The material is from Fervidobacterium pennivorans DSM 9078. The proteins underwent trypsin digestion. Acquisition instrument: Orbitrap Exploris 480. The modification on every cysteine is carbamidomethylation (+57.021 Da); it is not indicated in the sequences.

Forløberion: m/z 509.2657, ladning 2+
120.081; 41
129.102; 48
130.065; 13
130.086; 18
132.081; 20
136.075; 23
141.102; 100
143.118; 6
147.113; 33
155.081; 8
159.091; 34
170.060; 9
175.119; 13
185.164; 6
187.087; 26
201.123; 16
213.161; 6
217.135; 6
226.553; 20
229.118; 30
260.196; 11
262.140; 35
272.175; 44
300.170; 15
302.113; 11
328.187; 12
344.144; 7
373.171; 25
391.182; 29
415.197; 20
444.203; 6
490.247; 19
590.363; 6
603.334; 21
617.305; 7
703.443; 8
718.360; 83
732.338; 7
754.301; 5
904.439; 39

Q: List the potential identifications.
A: LWDLVEDK (99%)

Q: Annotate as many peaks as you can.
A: 147.113 = y1, 262.140 = y2, 391.182 = y3, 490.247 = y4, 603.334 = y5, 718.360 = y6, 904.439 = y7, 300.170 = b2, 415.197 = b3, 129.102 = y1-H2O, 130.086 = y1-NH3, 373.171 = y3-H2O, 272.175 = a2, 185.164 = int LV-CO, 201.123 = int DL-CO, 213.161 = int LV, 229.118 = int DL, 302.113 = int WD, 328.187 = int DLV, 344.144 = int VED, 159.091 = imm(W)

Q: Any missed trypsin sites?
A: Count: 0.

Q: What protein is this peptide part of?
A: Lysine--tRNA ligase (lysS, H9UDF1), residues 356 to 363.

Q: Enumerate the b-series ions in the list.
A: b2 and b3.